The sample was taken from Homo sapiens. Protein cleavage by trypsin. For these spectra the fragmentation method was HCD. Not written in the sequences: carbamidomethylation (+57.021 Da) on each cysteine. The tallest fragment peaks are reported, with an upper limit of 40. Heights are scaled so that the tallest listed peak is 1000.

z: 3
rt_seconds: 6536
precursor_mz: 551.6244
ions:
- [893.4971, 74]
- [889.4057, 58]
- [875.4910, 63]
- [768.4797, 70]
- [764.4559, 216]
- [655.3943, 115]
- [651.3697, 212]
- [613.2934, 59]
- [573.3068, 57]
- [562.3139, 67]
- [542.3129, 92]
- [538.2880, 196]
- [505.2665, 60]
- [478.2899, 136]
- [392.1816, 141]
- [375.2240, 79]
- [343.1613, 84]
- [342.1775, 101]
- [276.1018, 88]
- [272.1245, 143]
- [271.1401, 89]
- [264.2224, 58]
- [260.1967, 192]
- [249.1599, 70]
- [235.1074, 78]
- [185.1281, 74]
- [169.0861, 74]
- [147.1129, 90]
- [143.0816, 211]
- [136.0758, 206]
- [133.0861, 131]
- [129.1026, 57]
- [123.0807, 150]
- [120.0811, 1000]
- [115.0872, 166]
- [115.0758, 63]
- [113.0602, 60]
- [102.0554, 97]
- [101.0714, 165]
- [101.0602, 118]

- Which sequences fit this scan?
  AAQAPSSFQ[Deamidated]LLYDLK
Conf.: 95%
Not ruled out: -

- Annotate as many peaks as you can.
  120.0811 (imm F), 764.4559 (y6), 651.3697 (y5), 143.0816 (b2), 136.0758 (imm Y), 538.2880 (y4), 260.1967 (y2), 115.0872 (a2), 101.0714 (imm Q), 272.1245 (internal PSS), 392.1816 (internal LYD), 342.1775 (b4), 147.1129 (y1), 271.1401 (b3), 343.1613 (internal APSS), 375.2240 (y3), 235.1074 (internal SF), 893.4971 (y7), 875.4910 (y7-18), 505.2665 (internal LLYD), 613.2934 (b7), 889.4057 (b9), 129.1026 (y1-18)

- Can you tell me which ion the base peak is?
  The m/z 120.0811 peak is imm F, meaning the immonium ion of phenylalanine.

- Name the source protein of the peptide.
  C-1-tetrahydrofolate synthase, cytoplasmic (MTHFD1, P11586), residues 805 to 819.

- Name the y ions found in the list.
  y1, y2, y3, y4, y5, y6 and y7.

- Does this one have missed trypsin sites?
  Count: 0.